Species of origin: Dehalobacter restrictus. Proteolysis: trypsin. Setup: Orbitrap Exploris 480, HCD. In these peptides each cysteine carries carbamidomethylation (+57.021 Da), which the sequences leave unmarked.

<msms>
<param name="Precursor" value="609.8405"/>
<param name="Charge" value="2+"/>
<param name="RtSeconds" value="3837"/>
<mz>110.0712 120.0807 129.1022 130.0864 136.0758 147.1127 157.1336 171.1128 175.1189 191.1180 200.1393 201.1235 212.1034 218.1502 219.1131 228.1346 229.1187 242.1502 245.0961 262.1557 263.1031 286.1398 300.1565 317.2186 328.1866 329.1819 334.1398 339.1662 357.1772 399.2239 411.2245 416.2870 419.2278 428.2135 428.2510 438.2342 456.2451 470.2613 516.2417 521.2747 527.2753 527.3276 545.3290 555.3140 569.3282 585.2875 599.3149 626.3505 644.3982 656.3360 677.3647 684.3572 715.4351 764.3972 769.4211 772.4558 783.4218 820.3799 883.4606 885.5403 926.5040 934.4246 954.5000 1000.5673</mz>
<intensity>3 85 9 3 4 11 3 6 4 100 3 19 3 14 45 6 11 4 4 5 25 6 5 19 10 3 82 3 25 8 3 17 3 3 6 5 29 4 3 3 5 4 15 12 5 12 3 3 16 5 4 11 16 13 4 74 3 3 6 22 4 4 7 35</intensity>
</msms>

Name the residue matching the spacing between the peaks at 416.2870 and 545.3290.
Observed 129.0420, residue mass 129.0426, matched to glutamate (E).

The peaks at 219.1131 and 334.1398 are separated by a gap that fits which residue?
Difference 115.0267, in line with aspartate (D) (residue mass 115.0269).

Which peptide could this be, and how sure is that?
AFDLGAVEVVAK
Match probability: 99%

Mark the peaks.
y1 +K 147.11, y2 +A 218.15, y3 +V 317.22, y4 +V 416.29, y5 +E 545.33, y6 +V 644.40, y7 +A 715.44, y8 +G 772.46, y9 +L 885.54, y10 +D 1000.57, b2 +AF 219.11, b3 +D 334.14, y1-H2O 129.10, y1-NH3 130.09, y2-H2O 200.14, y2-NH3 201.12, b7-H2O 656.34, a2 191.12, LG internal 171.11, GAV internal 228.13, DL internal 229.12, LGA internal 242.15, FD internal 263.10, DLG internal 286.14, AVE internal 300.16, VEV internal 328.19, DLGA internal 357.18, AVEV internal 399.22, Imm-F 120.08

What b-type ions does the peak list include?
b2 and b3.